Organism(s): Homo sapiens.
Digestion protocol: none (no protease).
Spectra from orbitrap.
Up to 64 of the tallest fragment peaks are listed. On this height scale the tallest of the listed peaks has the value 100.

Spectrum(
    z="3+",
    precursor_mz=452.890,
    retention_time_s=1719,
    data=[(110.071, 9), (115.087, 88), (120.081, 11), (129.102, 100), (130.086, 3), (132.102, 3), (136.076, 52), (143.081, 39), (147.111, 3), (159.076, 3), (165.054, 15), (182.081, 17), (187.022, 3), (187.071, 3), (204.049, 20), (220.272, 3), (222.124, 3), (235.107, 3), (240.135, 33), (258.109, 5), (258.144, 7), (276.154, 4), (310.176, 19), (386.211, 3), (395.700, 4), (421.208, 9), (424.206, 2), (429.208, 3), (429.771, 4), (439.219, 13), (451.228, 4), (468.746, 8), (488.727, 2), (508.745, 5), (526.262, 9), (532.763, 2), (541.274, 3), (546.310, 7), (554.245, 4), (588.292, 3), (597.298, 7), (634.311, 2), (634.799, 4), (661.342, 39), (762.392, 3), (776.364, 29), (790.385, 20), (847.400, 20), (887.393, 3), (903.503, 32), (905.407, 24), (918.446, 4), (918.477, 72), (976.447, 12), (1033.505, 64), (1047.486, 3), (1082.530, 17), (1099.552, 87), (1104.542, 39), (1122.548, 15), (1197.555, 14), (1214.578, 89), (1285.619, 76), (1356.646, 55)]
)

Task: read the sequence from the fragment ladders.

The precursor's neutral mass is 1355.648 Da, given m/z 452.890 and charge 3+.

y ions: C-terminus first, starting mass water plus a proton (19.018):
y1 182.081: +163.063 = Y
y2 310.176: +128.095 = K
y3 439.219: +129.043 = E
y4 554.245: +115.026 = D
y(n) 1099.552: +545.307 = a stretch that the mass alone does not identify
y(n) 1214.578: +115.026 = D
y(n) 1285.619: +71.041 = A
Gap from the last y ion to MH+: 71.04 = A

b series, read from the N-terminus, beginning at a proton (1.007):
b2 143.081: +142.074 = perhaps A + A
b3 258.109: +115.028 = D
b(n) 918.446: +660.337 = a stretch that the mass alone does not identify
b(n) 1047.486: +129.040 = E
Taking water and the last b ion from MH+ leaves 291.16 = tentatively K + Y, order unknown

Reading, N- to C-terminus: AAD<gap 545.307>DEKY (unresolved stretches are given as masses).

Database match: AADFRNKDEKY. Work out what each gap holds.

- FRNK: calculated 545.307, observed 545.307
The whole peptide comes to 1355.647 Da, against 1355.648 measured.

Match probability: 0.99
Fragment annotation: a2 115.087 | immonium F 120.081 | immonium Y 136.076 | b2 143.081 | internal AD-CO 159.076 | y1 182.081 | internal AD 187.071 | internal EK-H2O 240.135 | b3 258.109 | internal EK 258.144 | y2 310.176 | y3-H2O 421.208 | y10^3 429.208 | y3 439.219 | y8-H2O^2 541.274 | y4 554.245 | b10^2 588.292 | y10-H2O^2 634.311 | y10-NH3^2 634.799 | b8 918.446 | b9 1047.486 | y8-NH3 1082.530 | y8 1099.552 | y9-NH3 1197.555 | y9 1214.578 | y10 1285.619 | precursor 1356.646